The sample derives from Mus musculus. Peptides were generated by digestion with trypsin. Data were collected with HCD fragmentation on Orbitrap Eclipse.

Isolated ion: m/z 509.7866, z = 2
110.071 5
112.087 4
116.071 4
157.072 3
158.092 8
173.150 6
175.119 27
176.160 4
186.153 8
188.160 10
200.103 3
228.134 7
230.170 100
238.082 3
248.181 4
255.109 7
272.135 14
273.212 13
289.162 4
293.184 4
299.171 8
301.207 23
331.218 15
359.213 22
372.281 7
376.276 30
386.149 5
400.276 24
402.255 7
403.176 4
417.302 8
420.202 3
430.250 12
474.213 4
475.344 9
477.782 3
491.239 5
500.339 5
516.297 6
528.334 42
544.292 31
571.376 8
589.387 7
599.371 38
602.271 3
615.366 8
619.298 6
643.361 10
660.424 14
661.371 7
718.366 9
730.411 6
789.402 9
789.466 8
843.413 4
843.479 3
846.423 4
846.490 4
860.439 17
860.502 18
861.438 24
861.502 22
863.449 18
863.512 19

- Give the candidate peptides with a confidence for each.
  (tmt)-AVQAMNR
ID confidence: very high, 99%
Next best: -

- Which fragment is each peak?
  [(175.119, "y1+"), (289.162, "y2+"), (420.202, "y3+"), (491.239, "y4+"), (619.298, "y5+"), (718.366, "y6+"), (301.207, "b1+"), (400.276, "b2+"), (528.334, "b3+"), (599.371, "b4+"), (730.411, "b5+"), (158.092, "y1-NH3+"), (272.135, "y2-NH3+"), (403.176, "y3-NH3+"), (474.213, "y4-NH3+"), (602.271, "y5-NH3+"), (273.212, "a1+"), (372.281, "a2+"), (500.339, "a3+"), (571.376, "a4+"), (299.171, "VQA internal"), (112.087, "immonium R-NH3"), (230.170, "cleaved tag")]

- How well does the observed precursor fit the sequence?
  That is an error of -0.6 ppm, since the calculated m/z is 509.7869.

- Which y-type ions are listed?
  y1, y2, y3, y4, y5 and y6.

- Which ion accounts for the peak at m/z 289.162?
  For m/z 289.162, the assignment is y2+: the last 2 residues (NR), charge 1+.